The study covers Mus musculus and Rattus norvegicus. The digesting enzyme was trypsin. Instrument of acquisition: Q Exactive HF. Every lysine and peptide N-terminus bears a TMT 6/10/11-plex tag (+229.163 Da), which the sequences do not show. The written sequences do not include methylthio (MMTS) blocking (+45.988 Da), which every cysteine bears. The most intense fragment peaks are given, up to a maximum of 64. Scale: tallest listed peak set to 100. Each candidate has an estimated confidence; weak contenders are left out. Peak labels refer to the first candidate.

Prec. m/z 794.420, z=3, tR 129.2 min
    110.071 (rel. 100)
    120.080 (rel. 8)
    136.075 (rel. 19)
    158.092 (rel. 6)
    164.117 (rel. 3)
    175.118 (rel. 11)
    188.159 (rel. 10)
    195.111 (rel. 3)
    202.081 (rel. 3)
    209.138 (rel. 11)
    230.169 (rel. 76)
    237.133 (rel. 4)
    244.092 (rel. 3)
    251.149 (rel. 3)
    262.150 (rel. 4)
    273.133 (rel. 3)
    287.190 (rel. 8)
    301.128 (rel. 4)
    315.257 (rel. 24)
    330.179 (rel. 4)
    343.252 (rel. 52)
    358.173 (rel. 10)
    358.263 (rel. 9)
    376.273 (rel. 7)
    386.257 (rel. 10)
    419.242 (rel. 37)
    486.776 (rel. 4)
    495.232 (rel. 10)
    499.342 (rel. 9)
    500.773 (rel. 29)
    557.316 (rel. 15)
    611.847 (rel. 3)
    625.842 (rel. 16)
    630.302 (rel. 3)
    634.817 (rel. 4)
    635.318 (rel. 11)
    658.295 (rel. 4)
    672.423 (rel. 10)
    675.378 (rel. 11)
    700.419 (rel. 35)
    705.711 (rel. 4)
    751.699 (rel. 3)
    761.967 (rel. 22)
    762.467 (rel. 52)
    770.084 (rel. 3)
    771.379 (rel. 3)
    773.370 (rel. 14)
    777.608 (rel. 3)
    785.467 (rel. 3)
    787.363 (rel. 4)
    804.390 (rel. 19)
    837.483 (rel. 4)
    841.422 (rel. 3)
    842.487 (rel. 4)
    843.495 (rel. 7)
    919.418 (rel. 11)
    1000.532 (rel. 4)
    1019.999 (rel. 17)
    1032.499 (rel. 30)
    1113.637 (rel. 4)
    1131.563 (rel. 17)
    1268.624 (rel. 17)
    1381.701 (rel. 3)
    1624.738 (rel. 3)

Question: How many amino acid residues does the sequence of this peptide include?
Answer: It has 18 residues.

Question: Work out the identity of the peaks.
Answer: 175.118 is y1; 262.150 is y2; 804.390 is y7; 919.418 is y8; 1032.499 is y9; 1131.563 is y10; 1268.624 is y11; 634.817 is y11²⁺; 1381.701 is y12; 841.422 is y14²⁺; 1019.999 is y17²⁺; 343.252 is b1; 700.419 is b4; 837.483 is b5; 419.242 is b5²⁺; 1000.532 is b6; 500.773 is b6²⁺; 557.316 is b7²⁺; 625.842 is b8²⁺; 675.378 is b9²⁺; 158.092 is y1-NH3; 273.133 is y5-NH3²⁺; 787.363 is y7-NH3; 315.257 is a1; 672.423 is a4; 195.111 is internal PP; 202.081 is internal NS; 209.138 is internal HV-CO; 237.133 is internal HV; 244.092 is internal DQ; 251.149 is internal IH; 301.128 is internal YH; 358.173 is internal PPY; 495.232 is internal PPYH; 658.295 is internal PPYHY; 771.379 is internal PPYHYI; 110.071 is imm H; 136.075 is imm Y; 230.169 is whole tag

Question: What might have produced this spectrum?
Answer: IPPYHYIHVLDQNSNVSR - 0.99